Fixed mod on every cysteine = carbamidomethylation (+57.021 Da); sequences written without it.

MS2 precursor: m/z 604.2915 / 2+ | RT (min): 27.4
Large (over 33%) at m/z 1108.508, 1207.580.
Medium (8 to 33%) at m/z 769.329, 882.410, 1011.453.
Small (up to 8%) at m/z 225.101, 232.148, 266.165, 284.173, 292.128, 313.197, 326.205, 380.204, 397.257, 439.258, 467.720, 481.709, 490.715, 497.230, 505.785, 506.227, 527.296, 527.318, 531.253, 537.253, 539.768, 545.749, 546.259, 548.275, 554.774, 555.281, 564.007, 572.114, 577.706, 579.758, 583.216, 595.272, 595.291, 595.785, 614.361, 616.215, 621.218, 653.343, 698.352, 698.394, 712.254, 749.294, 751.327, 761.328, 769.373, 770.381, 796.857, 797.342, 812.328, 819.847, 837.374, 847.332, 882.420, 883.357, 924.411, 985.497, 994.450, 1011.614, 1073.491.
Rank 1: VPELY[Phospho]EIHK
Confidence: 0.99
Mods: phosphorylation on Y5
Chemical formula: C53H83N12O18P
Calculated monoisotopic mass: 1206.5686 Da
Precursor error: -0.1 ppm
Backbone bonds with an ion: 6 of 8
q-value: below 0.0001
From protein: Breakpoint cluster region protein (BCR, P11274)
Location: 550-558
Species: Homo sapiens
Labelled peaks:
m/z 284.17: y2
m/z 397.26: y3
m/z 439.26: b4
m/z 497.23: y7-H2O^2
m/z 506.23: y7^2
m/z 545.75: y8-H2O^2
m/z 583.22: int(PELY[Phospho])
m/z 595.29: precursor-H2O^2
m/z 595.79: precursor-NH3^2
m/z 751.33: y5-H2O
m/z 769.33: y5
m/z 882.41: y6
m/z 924.41: b7
m/z 1011.45: y7
m/z 1108.51: y8
m/z 1207.58: precursor

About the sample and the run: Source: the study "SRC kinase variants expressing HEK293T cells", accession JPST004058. The sample material stems from Homo sapiens. HEK293T cells expressing GFP-fused SRC kinase domain variants were compared with GFP-only control cells. Phosphopeptides were enriched and analysed by phosphoproteomics to study the effects of the variants. The sample: strain: HEK293T; material: cell lysate; extract: TiO2 phosphopeptide enrichment. Digestion protease: trypsin.